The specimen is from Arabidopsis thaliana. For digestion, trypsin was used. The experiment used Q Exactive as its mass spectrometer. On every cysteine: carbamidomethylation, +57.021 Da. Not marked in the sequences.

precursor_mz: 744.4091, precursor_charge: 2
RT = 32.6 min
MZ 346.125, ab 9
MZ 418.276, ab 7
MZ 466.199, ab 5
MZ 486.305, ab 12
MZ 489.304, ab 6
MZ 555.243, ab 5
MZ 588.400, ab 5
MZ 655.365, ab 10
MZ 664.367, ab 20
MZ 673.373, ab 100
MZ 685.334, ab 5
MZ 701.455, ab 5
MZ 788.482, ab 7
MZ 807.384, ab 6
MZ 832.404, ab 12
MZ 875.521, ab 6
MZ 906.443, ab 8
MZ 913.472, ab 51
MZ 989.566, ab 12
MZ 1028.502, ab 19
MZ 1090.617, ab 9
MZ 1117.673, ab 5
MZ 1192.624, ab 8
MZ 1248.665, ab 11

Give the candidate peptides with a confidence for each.
AAPGTTNSSIVASLAK - firm, 99%

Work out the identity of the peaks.
ion	m/z
y5	489.304
y14-H2O++	664.367
y14++	673.373
y7	701.455
y8	788.482
y9	875.521
y10	989.566
y11	1090.617
y13	1248.665

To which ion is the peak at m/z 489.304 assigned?
Peak at m/z 489.304, assigned y5: the last 5 residues (ASLAK), charge 1+.

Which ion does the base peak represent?
m/z 673.373, ion y14++, the last 14 residues (PGTTNSSIVASLAK), charge 2+.

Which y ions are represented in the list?
y5, y7, y8, y9, y10, y11, y13 and y14.

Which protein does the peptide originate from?
DnaJ homolog subfamily C GRV2 (GRV2, F4IVL6), residues 211 to 226; it is shared, with other genes numbering 4.